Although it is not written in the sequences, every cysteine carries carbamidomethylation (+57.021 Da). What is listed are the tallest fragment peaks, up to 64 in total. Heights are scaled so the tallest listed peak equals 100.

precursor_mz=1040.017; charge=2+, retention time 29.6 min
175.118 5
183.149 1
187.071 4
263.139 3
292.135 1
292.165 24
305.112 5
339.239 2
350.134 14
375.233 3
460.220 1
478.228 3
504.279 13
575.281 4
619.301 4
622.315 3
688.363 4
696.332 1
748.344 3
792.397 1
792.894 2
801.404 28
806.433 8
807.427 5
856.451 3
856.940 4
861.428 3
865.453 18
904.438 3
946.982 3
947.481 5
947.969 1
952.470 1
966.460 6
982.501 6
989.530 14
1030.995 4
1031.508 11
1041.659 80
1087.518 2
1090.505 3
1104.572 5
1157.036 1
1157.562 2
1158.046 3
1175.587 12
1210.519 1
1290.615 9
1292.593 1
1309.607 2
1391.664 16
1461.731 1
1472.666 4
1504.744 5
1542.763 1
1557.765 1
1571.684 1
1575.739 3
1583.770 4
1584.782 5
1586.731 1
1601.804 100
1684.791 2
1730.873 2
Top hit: DAYKPITDADKIEDEVTR (confidence 99%)
Modifications: none
Elemental formula: C89H143N23O34
Calculated mass: 2078.0168 Da
Bond coverage: 15 of 17
Observed mass: 2078.019 Da
Annotated peaks:
ion	m/z
y14	1601.80
y14(2+)	801.40
int YK	292.17
y15(2+)	865.45
y12	1391.66
y8	989.53
b3	350.13
y4	504.28
y10	1175.59
precursor-NH3(2+)	1031.51
y11	1290.62
y17(2+)	982.50
y1	175.12
y14-NH3	1584.78
y16(2+) iso1	947.48
y13	1504.74
b6	688.36
b5	575.28
y5	619.30
y15-NH3(2+)	856.94
b2	187.07
y7	861.43
y16(2+)	946.98
b8	904.44
y6	748.34
b4	478.23
b10	1090.51
b14	1575.74
y3	375.23
y15-H2O(2+)	856.45
int KPI	339.24
y14-NH3(2+)	792.89
y9-NH3	1087.52
b4-H2O	460.22
y14-H2O(2+)	792.40
y12(2+)	696.33

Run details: The sample was obtained from Homo sapiens. Recorded for this sample: run type: fraction series; strain: MHCC97H; material: cells; health: hepatocellular carcinoma; method: Q Exactive, data-dependent LC-MS/MS; fraction: fraction 18. MS/MS fragmentation: HCD.